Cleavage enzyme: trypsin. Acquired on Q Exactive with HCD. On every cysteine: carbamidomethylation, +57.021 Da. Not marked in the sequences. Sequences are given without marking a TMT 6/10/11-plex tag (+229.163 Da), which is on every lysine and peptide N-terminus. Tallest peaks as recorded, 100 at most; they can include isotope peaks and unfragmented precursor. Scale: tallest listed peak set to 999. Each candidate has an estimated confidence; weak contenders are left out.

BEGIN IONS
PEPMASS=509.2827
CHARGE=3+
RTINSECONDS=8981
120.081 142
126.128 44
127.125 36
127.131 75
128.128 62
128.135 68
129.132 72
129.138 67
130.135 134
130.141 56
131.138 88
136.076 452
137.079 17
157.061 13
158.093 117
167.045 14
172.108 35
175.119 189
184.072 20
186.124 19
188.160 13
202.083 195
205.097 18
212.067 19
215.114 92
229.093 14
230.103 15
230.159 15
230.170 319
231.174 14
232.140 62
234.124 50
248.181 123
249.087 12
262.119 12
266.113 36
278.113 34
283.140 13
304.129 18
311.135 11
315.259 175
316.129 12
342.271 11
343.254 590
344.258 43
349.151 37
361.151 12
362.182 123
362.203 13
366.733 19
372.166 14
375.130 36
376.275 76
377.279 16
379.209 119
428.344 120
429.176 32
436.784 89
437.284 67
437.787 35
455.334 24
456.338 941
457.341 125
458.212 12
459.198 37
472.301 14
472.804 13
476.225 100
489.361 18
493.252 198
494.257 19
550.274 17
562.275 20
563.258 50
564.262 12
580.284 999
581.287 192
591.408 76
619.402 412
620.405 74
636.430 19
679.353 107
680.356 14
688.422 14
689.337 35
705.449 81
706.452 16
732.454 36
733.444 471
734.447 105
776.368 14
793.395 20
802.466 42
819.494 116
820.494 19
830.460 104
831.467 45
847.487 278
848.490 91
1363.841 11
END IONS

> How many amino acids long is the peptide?
Length: 11 residues.

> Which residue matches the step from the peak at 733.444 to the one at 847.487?
Gap 114.043: asparagine (N), residue mass 114.043.

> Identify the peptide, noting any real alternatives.
LLYNNVSNFGR
Posterior probability: 0.99

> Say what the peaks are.
175.119 is y1, 232.140 is y2, 379.209 is y3, 493.252 is y4, 580.284 is y5, 679.353 is y6, 793.395 is y7, 343.254 is b1, 456.338 is b2, 619.402 is b3, 733.444 is b4, 847.487 is b5, 158.093 is y1-NH3, 215.114 is y2-NH3, 362.182 is y3-NH3, 476.225 is y4-NH3, 562.275 is y5-H2O, 563.258 is y5-NH3, 776.368 is y7-NH3, 830.460 is b5-NH3, 315.259 is a1, 428.344 is a2, 591.408 is a3, 705.449 is a4, 819.494 is a5, 184.072 is internal SN-H2O, 202.083 is internal SN, 205.097 is internal FG, 229.093 is internal NN, 234.124 is internal NF-CO, 262.119 is internal NF, 278.113 is internal YN, 349.151 is internal SNF, 120.081 is immonium F, 136.076 is immonium Y, 230.170 is intact tag, 126.128 is reporter ion, 127.125 is reporter ion, 127.131 is reporter ion, 128.128 is reporter ion, 128.135 is reporter ion, 129.132 is reporter ion, 129.138 is reporter ion, 130.135 is reporter ion, 130.141 is reporter ion, 131.138 is reporter ion, 137.079 is immonium Y 13C, 231.174 is intact tag 13C, 344.258 is b1 13C, 457.341 is b2 13C, 494.257 is y4 13C, 564.262 is y5-NH3 13C, 581.287 is y5 13C, 620.405 is b3 13C, 680.356 is y6 13C, 706.452 is a4 13C, 734.447 is b4 13C, 820.494 is a5 13C, 831.467 is b5-NH3 13C, 848.490 is b5 13C

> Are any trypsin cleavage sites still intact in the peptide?
Missed sites: 0.

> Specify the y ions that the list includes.
y1, y2, y3, y4, y5, y6 and y7.

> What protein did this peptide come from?
Clathrin heavy chain 1 (CLTC, Q00610), residues 1216 to 1226.

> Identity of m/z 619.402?
Assignment for m/z 619.402: b3, i.e. the first 3 residues (LLY), charge 1+.